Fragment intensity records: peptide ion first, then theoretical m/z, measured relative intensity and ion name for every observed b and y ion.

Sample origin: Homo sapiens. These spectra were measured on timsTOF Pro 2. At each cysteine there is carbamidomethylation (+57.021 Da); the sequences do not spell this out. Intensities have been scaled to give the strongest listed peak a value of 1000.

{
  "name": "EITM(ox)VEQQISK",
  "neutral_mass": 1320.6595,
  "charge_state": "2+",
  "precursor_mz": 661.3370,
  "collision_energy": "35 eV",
  "mz_values": [234.145, 344.182, 347.229, 475.287, 491.217, 590.285, 603.346, 719.328, 732.389, 831.457, 975.445, 978.492, 1079.540],
  "intensity_values": [524, 401, 604, 465, 321, 668, 850, 636, 1000, 759, 433, 139, 604],
  "ion": ["y(2)", "b(3)", "y(3)", "y(4)", "b(4)", "b(5)", "y(5)", "b(6)", "y(6)", "y(7)", "b(8)", "y(8)", "y(9)"]
}

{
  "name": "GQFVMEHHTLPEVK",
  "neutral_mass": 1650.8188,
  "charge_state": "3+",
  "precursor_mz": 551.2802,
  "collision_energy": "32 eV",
  "mz_values": [246.181, 333.156, 375.224, 412.237, 432.224, 472.277, 480.767, 534.240, 545.288, 563.265, 585.361, 610.808, 660.342, 686.408, 692.307, 733.877, 823.467, 960.526, 1067.473, 1089.569, 1220.609],
  "intensity_values": [869, 292, 374, 343, 341, 294, 487, 444, 230, 148, 331, 1000, 345, 90, 232, 546, 246, 296, 154, 222, 105],
  "ion": ["y(2)", "b(3)", "y(3)", "y(7)²⁺", "b(4)", "y(4)", "y(8)²⁺", "b(9)²⁺", "y(9)²⁺", "b(5)", "y(5)", "y(10)²⁺", "y(11)²⁺", "y(6)", "b(6)", "y(12)²⁺", "y(7)", "y(8)", "b(9)", "y(9)", "y(10)"]
}

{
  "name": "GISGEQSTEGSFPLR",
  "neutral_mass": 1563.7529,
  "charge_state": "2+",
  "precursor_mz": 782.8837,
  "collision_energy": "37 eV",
  "mz_values": [385.256, 444.209, 532.324, 659.299, 676.378, 805.420, 889.390, 906.468, 993.500, 1033.443, 1121.559, 1307.623],
  "intensity_values": [994, 793, 633, 687, 497, 550, 799, 674, 1000, 343, 539, 509],
  "ion": ["y(3)", "b(5)", "y(4)", "b(7)", "y(6)", "y(7)", "b(9)", "y(8)", "y(9)", "b(11)", "y(10)", "y(12)"]
}

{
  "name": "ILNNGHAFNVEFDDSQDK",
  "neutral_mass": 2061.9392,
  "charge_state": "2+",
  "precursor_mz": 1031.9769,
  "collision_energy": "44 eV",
  "mz_values": [592.257, 649.342, 720.379, 854.353, 867.447, 983.395, 1080.558, 1196.507, 1414.612],
  "intensity_values": [858, 754, 694, 507, 1000, 657, 612, 492, 933],
  "ion": ["y(5)", "b(6)", "b(7)", "y(7)", "b(8)", "y(8)", "b(10)", "y(10)", "y(12)"]
}

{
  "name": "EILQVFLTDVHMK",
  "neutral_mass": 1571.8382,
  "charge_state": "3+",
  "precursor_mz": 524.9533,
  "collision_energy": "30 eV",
  "mz_values": [415.212, 495.758, 514.281, 583.345, 629.308, 648.353, 730.355, 843.439, 990.508],
  "intensity_values": [718, 450, 1000, 292, 456, 836, 416, 500, 421],
  "ion": ["y(3)", "y(8)²⁺", "y(4)", "b(5)", "y(5)", "b(11)²⁺", "y(6)", "y(7)", "y(8)"]
}

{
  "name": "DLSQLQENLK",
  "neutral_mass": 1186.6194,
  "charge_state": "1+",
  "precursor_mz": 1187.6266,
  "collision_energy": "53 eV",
  "mz_values": [374.240, 444.209, 503.282, 557.293, 631.341, 685.352, 744.425, 814.394, 928.437, 1041.521, 1072.600],
  "intensity_values": [621, 532, 472, 1000, 884, 315, 255, 504, 269, 412, 347],
  "ion": ["y(3)", "b(4)", "y(4)", "b(5)", "y(5)", "b(6)", "y(6)", "b(7)", "b(8)", "b(9)", "y(9)"]
}

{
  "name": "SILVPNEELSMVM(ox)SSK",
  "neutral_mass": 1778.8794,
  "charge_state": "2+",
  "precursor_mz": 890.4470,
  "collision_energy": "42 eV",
  "mz_values": [314.207, 413.276, 468.212, 567.281, 698.321, 753.414, 785.353, 882.457, 898.437, 1027.480, 1156.522, 1270.565, 1367.618],
  "intensity_values": [1000, 374, 29, 526, 400, 215, 388, 485, 532, 338, 238, 156, 429],
  "ion": ["b(3)", "b(4)", "y(4)", "y(5)", "y(6)", "b(7)", "y(7)", "b(8)", "y(8)", "y(9)", "y(10)", "y(11)", "y(12)"]
}

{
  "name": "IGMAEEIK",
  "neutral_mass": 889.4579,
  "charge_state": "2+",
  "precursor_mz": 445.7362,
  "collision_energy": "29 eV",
  "mz_values": [260.197, 302.153, 389.239, 502.233, 518.282, 589.319, 631.276, 720.360, 777.381],
  "intensity_values": [207, 189, 174, 17, 222, 350, 122, 88, 1000],
  "ion": ["y(2)", "b(3)", "y(3)", "b(5)", "y(4)", "y(5)", "b(6)", "y(6)", "y(7)"]
}

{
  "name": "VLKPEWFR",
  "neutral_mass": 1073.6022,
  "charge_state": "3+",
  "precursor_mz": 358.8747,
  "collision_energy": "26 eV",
  "mz_values": [322.187, 367.685, 508.267, 637.309, 734.362, 753.429, 862.457],
  "intensity_values": [197, 208, 398, 764, 1000, 380, 167],
  "ion": ["y(2)", "y(5)²⁺", "y(3)", "y(4)", "y(5)", "b(6)", "y(6)"]
}

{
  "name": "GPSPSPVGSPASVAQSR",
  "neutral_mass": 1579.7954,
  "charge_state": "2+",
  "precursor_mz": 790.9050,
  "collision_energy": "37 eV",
  "mz_values": [242.114, 390.210, 426.198, 461.247, 523.251, 622.320, 647.347, 679.341, 718.384, 766.373, 815.437, 902.469, 959.490, 1058.559, 1155.612],
  "intensity_values": [1000, 907, 795, 354, 298, 702, 751, 478, 957, 683, 907, 770, 428, 590, 633],
  "ion": ["b(3)", "y(3)", "b(5)", "y(4)", "b(6)", "b(7)", "y(6)", "b(8)", "y(7)", "b(9)", "y(8)", "y(9)", "y(10)", "y(11)", "y(12)"]
}